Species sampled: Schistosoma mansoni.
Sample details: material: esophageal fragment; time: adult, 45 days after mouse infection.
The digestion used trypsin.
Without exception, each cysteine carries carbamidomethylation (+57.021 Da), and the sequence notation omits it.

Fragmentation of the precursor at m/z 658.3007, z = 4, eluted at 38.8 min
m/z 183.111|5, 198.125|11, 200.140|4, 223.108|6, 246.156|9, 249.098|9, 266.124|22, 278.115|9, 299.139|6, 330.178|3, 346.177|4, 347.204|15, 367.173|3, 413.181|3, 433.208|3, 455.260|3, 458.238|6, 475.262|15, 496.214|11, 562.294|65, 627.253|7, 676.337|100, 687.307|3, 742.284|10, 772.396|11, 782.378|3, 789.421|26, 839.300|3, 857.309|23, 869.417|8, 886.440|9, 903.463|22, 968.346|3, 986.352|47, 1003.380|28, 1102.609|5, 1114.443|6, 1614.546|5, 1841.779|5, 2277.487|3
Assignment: HQTEMDDEKSLSYYNLNSQTAR 99%
PTMs: none
Precursor error: +0.8 ppm
Neutral mass: 2629.174 Da
Order taken from the database: H1-Q2, S10-Y14, A21-R22
Peak identities:
m/z 183.111|5 [?], 198.125|11 [?], 200.140|4 [?], 223.108|6 [?], 246.156|9 [y2], 249.098|9 [b2-NH3], 266.124|22 [b2], 278.115|9 [int(YN)], 299.139|6 [?], 330.178|3 [y3-NH3], 346.177|4 [?], 347.204|15 [y3], 367.173|3 [b3], 413.181|3 [?], 433.208|3 [?], 455.260|3 [?], 458.238|6 [y4-NH3], 475.262|15 [y4], 496.214|11 [b4], 562.294|65 [y5], 627.253|7 [b5], 676.337|100 [y6], 687.307|3 [?], 742.284|10 [b6], 772.396|11 [y7-NH3], 782.378|3 [?], 789.421|26 [y7], 839.300|3 [b7-H2O], 857.309|23 [b7], 869.417|8 [?], 886.440|9 [y8-NH3], 903.463|22 [y8], 968.346|3 [b8-H2O], 986.352|47 [b8], 1003.380|28 [?], 1102.609|5 [?], 1114.443|6 [b9], 1614.546|5 [?], 1841.779|5 [b15], 2277.487|3 [?]